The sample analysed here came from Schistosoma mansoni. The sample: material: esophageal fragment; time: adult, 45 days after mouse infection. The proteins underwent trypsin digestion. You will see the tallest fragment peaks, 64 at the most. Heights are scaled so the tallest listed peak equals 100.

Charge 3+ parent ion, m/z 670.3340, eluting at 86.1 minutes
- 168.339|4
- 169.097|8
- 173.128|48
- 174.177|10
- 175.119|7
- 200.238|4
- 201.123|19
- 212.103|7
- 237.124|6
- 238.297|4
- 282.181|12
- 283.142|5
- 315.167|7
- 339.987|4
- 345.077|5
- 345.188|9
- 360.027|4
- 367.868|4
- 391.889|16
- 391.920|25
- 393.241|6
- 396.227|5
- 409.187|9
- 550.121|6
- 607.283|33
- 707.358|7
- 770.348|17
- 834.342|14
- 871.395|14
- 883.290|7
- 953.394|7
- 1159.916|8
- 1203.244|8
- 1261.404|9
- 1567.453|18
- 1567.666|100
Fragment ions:
175.119 → y1 +R
409.187 → y3 +M(+15.99)S
834.342 → y6 +YFD
201.123 → b2 +TV
315.167 → b3 +N
345.188 → y3-CH4SO
607.283 → y5-CH4SO
770.348 → y6-CH4SO
871.395 → y7-CH4SO
173.128 → a2
282.181 → internal-PAL
283.142 → internal-NPA
396.227 → internal-NPAL
Proposed peptide: TVNPALLFAFTYFDM(+15.99)SR
ID confidence: 90%
Modified residues: oxidation on M15
Formula: C94H137N21O26S
Precursor mass error: +1.9 ppm
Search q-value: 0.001
From protein: Putative p30 dbc protein (G4VSY1)
Residues: 617-633
Observed mass: 2007.980 Da